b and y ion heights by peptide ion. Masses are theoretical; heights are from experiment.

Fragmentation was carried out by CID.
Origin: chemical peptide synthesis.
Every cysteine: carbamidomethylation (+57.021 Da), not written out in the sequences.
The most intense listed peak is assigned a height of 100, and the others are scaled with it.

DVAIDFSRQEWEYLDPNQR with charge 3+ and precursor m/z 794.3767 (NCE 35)
286.140 2 b3
399.224 3 b4
417.220 2 y3
453.227 5 y7^2
514.273 69 y4
516.759 2 b9^2
517.749 1 y8^2
581.280 3 b10^2
610.788 5 y9^2
629.300 87 y5
661.319 2 b6
674.320 16 b11^2
675.310 4 y10^2
738.841 54 b12^2
742.384 30 y6
748.351 2 b7
817.390 3 y12^2
820.373 100 b13^2
860.906 4 y13^2
876.915 93 b14^2
904.452 3 b8
905.448 21 y7
934.440 58 y14^2
982.955 6 b16^2
991.953 15 y15^2
1032.511 4 b9
1034.490 9 y8
1039.976 2 b17^2
1048.495 5 y16^2
1084.014 10 y17^2
1104.006 6 b18^2
1161.553 13 b10
1220.569 2 y9
1347.633 6 b11
1476.675 7 b12
1477.671 5 y11

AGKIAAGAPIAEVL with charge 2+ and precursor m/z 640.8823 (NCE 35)
231.170 3 y2
257.161 5 b3
285.174 2 b7^2
370.245 7 b4
431.250 2 y4
441.282 20 b5
461.279 1 b11^2
512.319 100 b6
525.801 17 b12^2
569.341 30 b7
575.335 19 b13^2
576.853 3 y12^2
605.364 11 y13^2
712.424 3 y7
769.445 6 y8
840.483 8 y9
850.515 8 b10
911.520 4 y10
921.552 6 b11
1024.604 2 y11
1050.594 14 b12

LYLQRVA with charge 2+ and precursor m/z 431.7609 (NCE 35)
189.123 1 y2
277.155 45 b2
293.687 6 y5^2
337.703 2 b5^2
345.224 9 y3
375.219 4 y6^2
387.237 29 b6^2
390.239 9 b3
473.283 24 y4
518.297 3 b4
586.367 100 y5
674.398 3 b5
749.430 6 y6

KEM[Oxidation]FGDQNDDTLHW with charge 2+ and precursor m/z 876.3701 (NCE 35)
342.156 26 y2
405.180 2 b3
455.240 4 y3
552.249 2 b4
556.288 16 y4
609.270 2 b5
649.254 4 b11^2
671.315 19 y5
674.284 4 y11^2
724.297 37 b6
747.801 4 y12^2
774.325 100 b13^2
786.342 7 y6
812.323 7 y13^2
852.356 4 b7
900.385 9 y7
966.399 4 b8
1028.443 19 y8
1081.426 23 b9
1143.470 7 y9
1196.452 26 b10
1200.492 14 y10
1297.500 7 b11
1347.560 19 y11
1410.584 58 b12
1494.595 5 y12
1623.638 2 y13

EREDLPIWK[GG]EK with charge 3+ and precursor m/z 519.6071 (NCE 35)
276.155 9 y2
286.151 1 b2
322.156 3 b5^2
352.690 36 y4^2
370.682 95 b6^2
409.232 2 y5^2
427.224 16 b7^2
457.758 70 y6^2
530.221 16 b4
641.333 8 b9^2
643.305 65 b5
704.373 100 y4
705.854 37 b10^2
740.357 1 b6
817.457 15 y5
853.441 27 b7
914.509 6 y6
1039.521 2 b8

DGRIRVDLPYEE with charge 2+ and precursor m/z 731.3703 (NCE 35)
349.209 4 b6^2
406.722 9 b7^2
440.166 2 y3
463.264 3 b8^2
510.753 1 y8^2
511.791 3 b9^2
537.219 13 y4
567.295 1 y9^2
593.322 4 b10^2
598.342 3 b5
645.346 2 y10^2
650.303 44 y5
657.844 22 b11^2
673.857 100 y11^2
697.410 11 b6
812.437 25 b7
925.521 6 b8
1020.500 1 y8
1133.584 2 y9
1346.706 1 y11

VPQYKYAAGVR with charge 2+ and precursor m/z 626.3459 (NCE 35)
197.128 1 b2
325.187 4 b3
331.209 4 y3
382.724 2 y7^2
390.208 2 b6^2
402.246 7 y4
461.245 2 b8^2
464.256 2 y8^2
473.283 12 y5
488.250 10 b4
489.756 6 b9^2
528.285 27 y9^2
539.290 4 b10^2
576.812 100 y10^2
616.345 7 b5
636.346 30 y6
764.441 24 y7
779.409 3 b6
850.446 3 b7
921.483 6 b8
927.505 29 y8
978.504 4 b9
1055.563 16 y9
1077.573 3 b10
1152.616 1 y10

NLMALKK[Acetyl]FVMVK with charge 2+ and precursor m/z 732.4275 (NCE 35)
228.134 13 b2
246.181 9 y2
359.175 25 b3
377.222 26 y3
397.236 4 y6^2
421.252 2 b7^2
430.212 22 b4
461.283 1 y7^2
476.290 13 y4
494.786 7 b8^2
517.825 4 y8^2
543.296 21 b5
544.320 33 b9^2
553.344 15 y9^2
609.841 11 b10^2
618.864 100 y10^2
623.359 22 y5
659.375 9 b11^2
671.391 4 b6
675.406 18 y11^2
793.464 62 y6
841.496 12 b7
921.559 48 y7
988.565 18 b8
1034.643 35 y8
1087.633 31 b9
1105.680 48 y9
1218.674 29 b10
1236.721 24 y10
1317.742 29 b11

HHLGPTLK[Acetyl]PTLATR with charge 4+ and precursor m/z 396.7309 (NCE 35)
223.119 5 b4^2
275.125 4 b2
276.167 2 y2
309.512 6 b8^3
322.169 1 b6^2
329.698 2 y6^2
347.204 6 y3
348.213 1 y9^3
375.545 4 b10^3
378.711 2 b7^2
388.209 100 b3
413.240 2 b11^3
445.231 5 b4
460.288 2 y4
463.764 5 b8^2
521.816 1 y9^2
561.336 10 y5
562.814 2 b10^2
658.388 2 y6

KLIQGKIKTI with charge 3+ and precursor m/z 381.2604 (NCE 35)
233.150 6 y2
301.715 6 y5^2
355.270 12 b3
361.245 12 y3
450.797 31 y8^2
455.316 38 b8^2
474.329 6 y4
505.840 25 b9^2
507.340 100 y9^2

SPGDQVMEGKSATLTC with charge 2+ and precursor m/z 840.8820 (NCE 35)
242.114 5 b3
280.096 38 y2
357.140 17 b4
393.180 11 y3
485.199 12 b5
494.228 11 y4
515.237 3 b10^2
549.252 15 y10^2
558.753 6 b11^2
565.265 6 y5
584.267 42 b6
594.272 3 b12^2
598.786 3 y11^2
644.796 3 b13^2
652.297 15 y6
662.815 3 y12^2
701.338 18 b14^2
715.308 35 b7
720.329 6 y13^2
748.840 8 y14^2
751.861 82 b15^2
780.392 18 y7
797.366 20 y15^2
844.351 11 b8
901.372 14 b9
966.456 49 y9
1029.467 38 b10
1097.497 95 y10
1116.499 9 b11
1187.536 42 b12
1196.565 32 y11
1288.584 48 b13
1324.624 14 y12
1401.668 100 b14
1439.651 5 y13
1496.672 5 y14
1502.716 26 b15

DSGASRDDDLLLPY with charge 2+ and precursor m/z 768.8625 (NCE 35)
279.134 38 y2
392.218 7 y3
505.302 1 y4
573.257 3 b11^2
629.799 7 b12^2
678.326 6 b13^2
689.285 1 b7
711.349 3 y13^2
733.413 2 y6
1032.423 4 b10
1145.507 20 b11
1258.591 100 b12

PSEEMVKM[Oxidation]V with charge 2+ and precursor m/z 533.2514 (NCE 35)
185.092 7 b2
265.122 10 y2
314.135 3 b3
393.217 14 y3
401.194 7 b7^2
441.209 14 y7^2
443.177 10 b4
474.712 100 b8^2
492.285 14 y4
574.218 7 b5
623.326 10 y5
673.286 17 b6
752.368 7 y6
801.381 21 b7
881.411 14 y7
968.443 7 y8

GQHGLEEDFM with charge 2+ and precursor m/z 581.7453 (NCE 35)
297.127 16 y2
323.146 1 b3
376.172 1 b7^2
412.154 5 y3
433.686 7 b8^2
489.205 7 y8^2
493.252 43 b5
507.220 100 b9^2
541.196 6 y4
553.235 2 y9^2
622.294 18 b6
670.239 4 y5
751.337 24 b7
840.344 2 y7
866.364 37 b8
977.403 1 y8
1013.432 53 b9